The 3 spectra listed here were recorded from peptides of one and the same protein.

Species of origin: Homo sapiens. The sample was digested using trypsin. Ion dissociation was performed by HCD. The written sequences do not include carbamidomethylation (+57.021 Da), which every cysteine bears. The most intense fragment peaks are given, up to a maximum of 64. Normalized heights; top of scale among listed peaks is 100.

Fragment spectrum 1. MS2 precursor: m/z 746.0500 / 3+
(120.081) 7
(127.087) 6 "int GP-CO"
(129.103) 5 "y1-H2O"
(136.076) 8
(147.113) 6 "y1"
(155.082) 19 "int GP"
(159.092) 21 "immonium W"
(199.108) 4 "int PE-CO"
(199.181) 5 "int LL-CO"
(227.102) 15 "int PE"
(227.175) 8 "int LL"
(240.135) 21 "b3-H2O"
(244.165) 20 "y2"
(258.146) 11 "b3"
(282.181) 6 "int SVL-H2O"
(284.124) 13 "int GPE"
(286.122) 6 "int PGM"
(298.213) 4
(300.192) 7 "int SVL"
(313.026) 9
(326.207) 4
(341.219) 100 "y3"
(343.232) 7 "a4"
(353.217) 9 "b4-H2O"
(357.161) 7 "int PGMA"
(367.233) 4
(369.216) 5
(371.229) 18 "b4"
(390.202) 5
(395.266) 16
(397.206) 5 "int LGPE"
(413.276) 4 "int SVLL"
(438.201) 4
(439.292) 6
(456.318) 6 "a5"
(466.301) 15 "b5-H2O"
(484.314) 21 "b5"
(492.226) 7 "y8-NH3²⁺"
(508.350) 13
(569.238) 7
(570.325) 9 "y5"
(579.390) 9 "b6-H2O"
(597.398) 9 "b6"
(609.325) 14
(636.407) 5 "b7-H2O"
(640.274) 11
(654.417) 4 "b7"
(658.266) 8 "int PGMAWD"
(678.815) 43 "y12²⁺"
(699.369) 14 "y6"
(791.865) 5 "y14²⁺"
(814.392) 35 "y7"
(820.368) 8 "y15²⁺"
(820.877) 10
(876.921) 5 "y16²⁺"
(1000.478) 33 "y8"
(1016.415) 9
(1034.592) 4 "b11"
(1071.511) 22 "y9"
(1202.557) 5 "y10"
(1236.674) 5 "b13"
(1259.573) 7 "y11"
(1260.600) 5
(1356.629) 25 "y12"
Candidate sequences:
* ASVLLLGPEPGMAWDETQPPK 99%

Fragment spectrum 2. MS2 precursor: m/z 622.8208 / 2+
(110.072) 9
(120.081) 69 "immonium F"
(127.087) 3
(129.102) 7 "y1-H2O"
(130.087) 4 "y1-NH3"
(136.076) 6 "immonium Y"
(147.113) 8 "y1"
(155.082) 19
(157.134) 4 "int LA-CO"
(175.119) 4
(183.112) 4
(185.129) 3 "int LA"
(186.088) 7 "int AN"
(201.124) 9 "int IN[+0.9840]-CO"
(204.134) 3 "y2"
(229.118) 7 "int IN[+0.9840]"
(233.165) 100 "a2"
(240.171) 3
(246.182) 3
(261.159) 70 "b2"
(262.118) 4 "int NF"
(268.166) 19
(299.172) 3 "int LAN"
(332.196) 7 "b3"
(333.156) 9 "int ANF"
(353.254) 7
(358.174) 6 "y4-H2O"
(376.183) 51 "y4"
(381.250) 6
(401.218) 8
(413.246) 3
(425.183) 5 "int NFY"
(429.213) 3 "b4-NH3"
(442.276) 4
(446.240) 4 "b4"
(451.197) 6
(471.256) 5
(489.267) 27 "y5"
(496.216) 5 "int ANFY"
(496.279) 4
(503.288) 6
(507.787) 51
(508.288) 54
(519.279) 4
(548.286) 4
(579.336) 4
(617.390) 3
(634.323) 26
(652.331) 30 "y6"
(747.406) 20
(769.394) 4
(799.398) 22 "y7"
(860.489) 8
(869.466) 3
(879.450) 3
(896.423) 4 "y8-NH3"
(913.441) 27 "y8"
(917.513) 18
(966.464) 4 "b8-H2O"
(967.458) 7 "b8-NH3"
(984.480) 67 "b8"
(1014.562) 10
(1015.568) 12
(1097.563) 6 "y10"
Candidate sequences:
* FLANFYIN[+0.9840]GGK 99%

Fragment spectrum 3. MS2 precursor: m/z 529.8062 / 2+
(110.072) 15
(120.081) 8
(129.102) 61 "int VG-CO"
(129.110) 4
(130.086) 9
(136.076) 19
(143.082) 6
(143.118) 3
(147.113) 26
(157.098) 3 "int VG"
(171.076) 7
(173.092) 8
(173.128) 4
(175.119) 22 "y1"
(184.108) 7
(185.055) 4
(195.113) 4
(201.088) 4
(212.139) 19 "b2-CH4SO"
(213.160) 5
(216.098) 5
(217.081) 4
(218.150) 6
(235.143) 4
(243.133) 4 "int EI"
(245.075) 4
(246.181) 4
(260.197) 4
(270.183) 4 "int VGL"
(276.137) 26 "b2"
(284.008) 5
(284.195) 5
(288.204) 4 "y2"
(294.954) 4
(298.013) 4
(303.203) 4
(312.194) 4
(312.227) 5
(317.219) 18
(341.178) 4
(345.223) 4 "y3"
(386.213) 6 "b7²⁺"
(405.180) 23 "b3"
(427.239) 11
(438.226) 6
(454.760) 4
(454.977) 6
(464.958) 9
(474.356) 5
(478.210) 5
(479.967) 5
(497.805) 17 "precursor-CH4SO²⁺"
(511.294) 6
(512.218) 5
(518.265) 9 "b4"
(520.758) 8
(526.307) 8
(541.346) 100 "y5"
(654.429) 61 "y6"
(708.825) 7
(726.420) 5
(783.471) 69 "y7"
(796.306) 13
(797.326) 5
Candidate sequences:
* M[+15.9949]KEIPVGLR 99%

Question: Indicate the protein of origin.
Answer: Protein STPG3 (STPG3, Q8N7X2).

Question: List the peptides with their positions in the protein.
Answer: FLANFYINGGK (11-21), ASVLLLGPEPGMAWDETQPPK (40-60), MKEIPVGLR (61-69).

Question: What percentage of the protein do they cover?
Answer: Out of 386 residues, 41; that is 11%.